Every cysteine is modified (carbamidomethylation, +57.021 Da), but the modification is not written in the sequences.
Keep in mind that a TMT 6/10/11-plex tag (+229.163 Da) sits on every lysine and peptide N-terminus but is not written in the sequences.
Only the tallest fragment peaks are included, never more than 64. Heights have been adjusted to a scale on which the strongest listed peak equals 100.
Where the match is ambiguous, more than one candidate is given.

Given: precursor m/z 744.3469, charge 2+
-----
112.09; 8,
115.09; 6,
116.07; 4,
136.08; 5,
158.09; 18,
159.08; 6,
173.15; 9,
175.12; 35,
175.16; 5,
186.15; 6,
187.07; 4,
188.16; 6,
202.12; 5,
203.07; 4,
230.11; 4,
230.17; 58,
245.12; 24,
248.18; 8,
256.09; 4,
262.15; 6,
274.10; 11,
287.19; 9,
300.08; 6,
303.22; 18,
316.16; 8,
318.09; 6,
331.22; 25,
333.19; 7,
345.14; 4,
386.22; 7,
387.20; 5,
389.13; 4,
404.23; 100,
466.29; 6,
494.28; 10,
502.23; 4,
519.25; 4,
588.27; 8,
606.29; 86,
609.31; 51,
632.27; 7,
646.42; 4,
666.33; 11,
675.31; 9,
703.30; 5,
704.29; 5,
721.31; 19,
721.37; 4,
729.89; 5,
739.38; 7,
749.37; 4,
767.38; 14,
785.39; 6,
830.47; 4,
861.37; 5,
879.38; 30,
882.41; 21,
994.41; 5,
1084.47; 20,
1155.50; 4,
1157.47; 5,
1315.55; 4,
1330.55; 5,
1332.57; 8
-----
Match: TYN(+0.98)GTN(+0.98)SDAASR, probability 99%
Mods: deamidation on N3 and deamidation on N6
Elemental formula: C57[13C]4H95N16[15N]O26
Mass error: +3.6 ppm
Cleavages seen: 11 of 11
Protein match: Tetraspanin-3 (Tspan3, Q9QY33)
Protein positions: 125-136
Taxon: Mus musculus
Residues whose order the peaks leave open: none
What each peak is:
-----
112.09; 8 [R-NH3 immonium],
115.09; 6 [unknown],
116.07; 4 [unknown],
136.08; 5 [Y immonium],
158.09; 18 [y1-NH3],
159.08; 6 [int. GT],
173.15; 9 [unknown],
175.12; 35 [y1],
175.16; 5 [unknown],
186.15; 6 [unknown],
187.07; 4 [int. DA],
188.16; 6 [unknown],
202.12; 5 [unknown],
203.07; 4 [int. N(+0.98)S],
230.11; 4 [int. AAS],
230.17; 58 [whole tag],
245.12; 24 [y2-NH3],
248.18; 8 [unknown],
256.09; 4 [int. N(+0.98)GT-H2O],
262.15; 6 [y2],
274.10; 11 [int. N(+0.98)GT],
287.19; 9 [unknown],
300.08; 6 [int. N(+0.98)SD-H2O],
303.22; 18 [a1],
316.16; 8 [y3-NH3],
318.09; 6 [int. N(+0.98)SD],
331.22; 25 [b1],
333.19; 7 [y3],
345.14; 4 [int. SDAA],
386.22; 7 [y4-H2O],
387.20; 5 [y4-NH3],
389.13; 4 [int. N(+0.98)GTN(+0.98)],
404.23; 100 [y4],
466.29; 6 [a2],
494.28; 10 [b2],
502.23; 4 [y5-NH3],
519.25; 4 [y5],
588.27; 8 [y6-H2O],
606.29; 86 [y6],
609.31; 51 [b3],
632.27; 7 [unknown],
646.42; 4 [unknown],
666.33; 11 [b4],
675.31; 9 [unknown],
703.30; 5 [y7-H2O],
704.29; 5 [y7-NH3],
721.31; 19 [y7],
721.37; 4 [unknown],
729.89; 5 [unknown],
739.38; 7 [a5],
749.37; 4 [b5-H2O],
767.38; 14 [b5],
785.39; 6 [unknown],
830.47; 4 [unknown],
861.37; 5 [y9-H2O],
879.38; 30 [y9],
882.41; 21 [b6],
994.41; 5 [y10],
1084.47; 20 [b8],
1155.50; 4 [b9],
1157.47; 5 [y11],
1315.55; 4 [unknown],
1330.55; 5 [unknown],
1332.57; 8 [unknown]
-----

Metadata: organism=Mus musculus. Conditions of this sample: strain: C57BL/6J; material: pancreatic islets.